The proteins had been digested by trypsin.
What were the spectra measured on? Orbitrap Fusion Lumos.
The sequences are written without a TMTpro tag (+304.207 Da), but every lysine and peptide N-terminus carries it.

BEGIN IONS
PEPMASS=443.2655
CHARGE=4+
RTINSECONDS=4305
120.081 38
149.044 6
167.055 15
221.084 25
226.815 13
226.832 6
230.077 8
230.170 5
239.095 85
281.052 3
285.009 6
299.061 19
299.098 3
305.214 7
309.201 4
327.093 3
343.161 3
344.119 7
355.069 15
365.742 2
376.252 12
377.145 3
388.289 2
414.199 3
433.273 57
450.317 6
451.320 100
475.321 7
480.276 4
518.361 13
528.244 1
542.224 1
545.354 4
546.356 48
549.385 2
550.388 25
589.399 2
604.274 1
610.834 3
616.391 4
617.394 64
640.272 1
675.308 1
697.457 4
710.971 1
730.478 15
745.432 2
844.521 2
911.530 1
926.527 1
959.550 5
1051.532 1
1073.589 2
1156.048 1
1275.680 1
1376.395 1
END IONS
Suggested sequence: AGIALNDNFVK (confidence 99%)
Modifications: only the fixed ones; Precursor error: -0.2 ppm; Intensity explained: 62%; Bond coverage: 10 of 10; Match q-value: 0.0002; Precursor neutral mass: 1769.033 Da
Peak labels:
immonium F: 120.081
int ND: 230.077
whole tag: 305.214
int LND: 343.161
int NDN: 344.119
b1: 376.252
int DNF: 377.145
int ALND: 414.199
b2: 433.273
y1: 451.320
a3: 518.361
b3: 546.356
y2: 550.388
a4: 589.399
b4: 617.394
y3: 697.457
b5: 730.478
b6: 844.521
y5: 926.527
b7: 959.550
b8: 1073.589